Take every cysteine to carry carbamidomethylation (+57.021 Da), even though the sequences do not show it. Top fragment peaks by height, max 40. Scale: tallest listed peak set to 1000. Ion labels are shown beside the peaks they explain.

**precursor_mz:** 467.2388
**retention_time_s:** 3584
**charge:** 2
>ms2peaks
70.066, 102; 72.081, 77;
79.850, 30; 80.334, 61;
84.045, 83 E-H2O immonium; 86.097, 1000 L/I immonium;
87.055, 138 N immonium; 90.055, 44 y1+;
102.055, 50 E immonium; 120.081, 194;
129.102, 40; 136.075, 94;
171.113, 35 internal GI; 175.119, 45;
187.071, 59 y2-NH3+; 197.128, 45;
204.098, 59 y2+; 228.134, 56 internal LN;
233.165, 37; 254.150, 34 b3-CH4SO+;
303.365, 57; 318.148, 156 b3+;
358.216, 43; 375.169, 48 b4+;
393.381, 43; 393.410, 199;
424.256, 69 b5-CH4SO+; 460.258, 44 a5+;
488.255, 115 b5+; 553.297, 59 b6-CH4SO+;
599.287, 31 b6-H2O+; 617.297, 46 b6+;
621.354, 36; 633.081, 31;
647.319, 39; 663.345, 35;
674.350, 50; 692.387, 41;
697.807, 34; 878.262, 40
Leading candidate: M[Oxidation]GIGLELNA, 0.99
Modifications: oxidation on M1
Molecular formula: C39H68N10O14S
Calculated mass: 932.4637 Da
Share of listed intensity explained: 61%
Backbone bonds with an ion: 6 of 8
Protein's organism: Schistosoma mansoni
Residues whose order the peaks leave open: M1-I3

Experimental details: The specimen is from Schistosoma mansoni. The digesting enzyme was trypsin. Acquisition instrument: Q Exactive HF.